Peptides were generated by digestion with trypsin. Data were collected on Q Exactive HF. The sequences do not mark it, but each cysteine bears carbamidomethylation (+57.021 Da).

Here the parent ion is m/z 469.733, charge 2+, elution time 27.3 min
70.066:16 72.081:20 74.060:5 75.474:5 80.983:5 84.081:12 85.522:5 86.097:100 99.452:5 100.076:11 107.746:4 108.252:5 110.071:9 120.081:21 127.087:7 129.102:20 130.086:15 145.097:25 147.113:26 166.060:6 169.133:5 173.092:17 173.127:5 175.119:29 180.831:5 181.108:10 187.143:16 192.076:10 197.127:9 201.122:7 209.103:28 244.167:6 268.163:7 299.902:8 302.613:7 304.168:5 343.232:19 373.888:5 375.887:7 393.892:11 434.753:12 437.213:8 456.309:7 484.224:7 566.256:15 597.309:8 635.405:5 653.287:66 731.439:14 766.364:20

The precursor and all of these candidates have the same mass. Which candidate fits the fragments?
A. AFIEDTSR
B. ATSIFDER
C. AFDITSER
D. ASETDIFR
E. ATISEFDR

Chosen: E (ATISEFDR). b and y ions that find a matching peak: 1 for A, 4 for B, 1 for C, 1 for D and 6 for E.

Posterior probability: 99%
Annotation:
175.119: y1
437.213: y3
566.256: y4
653.287: y5
766.364: y6
173.092: b2
268.163: b3-H2O
145.097: a2
173.127: int. IS-CO
201.122: int. IS
74.060: T immonium
86.097: L/I immonium
120.081: F immonium